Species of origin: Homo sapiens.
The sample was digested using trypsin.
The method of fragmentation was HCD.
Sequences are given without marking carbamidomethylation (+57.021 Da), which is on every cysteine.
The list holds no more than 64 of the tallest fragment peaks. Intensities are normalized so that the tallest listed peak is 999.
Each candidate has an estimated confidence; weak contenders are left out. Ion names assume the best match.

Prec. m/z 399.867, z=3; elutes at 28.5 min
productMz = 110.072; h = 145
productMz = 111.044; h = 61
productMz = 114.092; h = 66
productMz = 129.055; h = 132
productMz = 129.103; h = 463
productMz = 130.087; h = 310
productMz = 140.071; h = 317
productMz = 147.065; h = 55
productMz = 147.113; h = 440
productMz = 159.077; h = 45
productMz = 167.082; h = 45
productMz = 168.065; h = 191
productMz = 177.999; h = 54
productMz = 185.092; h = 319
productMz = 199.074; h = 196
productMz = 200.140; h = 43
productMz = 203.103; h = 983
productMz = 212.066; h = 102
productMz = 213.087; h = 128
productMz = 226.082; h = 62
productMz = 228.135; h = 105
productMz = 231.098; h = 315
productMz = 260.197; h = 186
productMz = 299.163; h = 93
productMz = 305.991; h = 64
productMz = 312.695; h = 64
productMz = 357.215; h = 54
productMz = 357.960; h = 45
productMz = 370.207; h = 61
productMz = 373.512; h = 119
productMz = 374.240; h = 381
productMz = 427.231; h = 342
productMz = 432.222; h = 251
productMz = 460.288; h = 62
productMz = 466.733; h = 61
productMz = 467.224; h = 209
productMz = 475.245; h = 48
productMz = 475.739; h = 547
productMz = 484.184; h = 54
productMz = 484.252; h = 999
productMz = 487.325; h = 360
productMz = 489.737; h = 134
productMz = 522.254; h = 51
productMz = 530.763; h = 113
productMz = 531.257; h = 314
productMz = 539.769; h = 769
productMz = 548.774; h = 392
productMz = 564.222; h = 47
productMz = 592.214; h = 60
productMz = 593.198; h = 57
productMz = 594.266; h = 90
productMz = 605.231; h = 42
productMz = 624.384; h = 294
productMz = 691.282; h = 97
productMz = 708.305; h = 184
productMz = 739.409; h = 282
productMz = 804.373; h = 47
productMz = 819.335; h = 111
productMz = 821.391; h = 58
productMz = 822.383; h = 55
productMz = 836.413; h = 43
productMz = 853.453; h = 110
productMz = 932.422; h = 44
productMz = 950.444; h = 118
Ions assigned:
- 484.25: y8 2+
- 203.10: a2
- 539.77: y9-H2O 2+
- 475.74: y8-NH3 2+
- 129.10: y1-H2O
- 147.11: y1
- 548.77: y9 2+
- 374.24: y3
- 487.33: y4
- 427.23: y7 2+
- 231.10: b2
- 130.09: y1-NH3
- 624.38: y5
- 739.41: y6
- 260.20: y2
- 110.07: H immonium
- 213.09: b2-H2O
- 853.45: y7
- 228.14: internal IN
- 312.70: y5 2+
- 370.21: y6 2+
- 357.22: y3-NH3
- 475.25: y8-H2O 2+
- 200.14: internal IN-CO
Sequence: TENNDHINLK
Reliability: 0.80
Close rivals: TENNN(deam)HINLK 0.05
More than one sequence is compatible with the scan.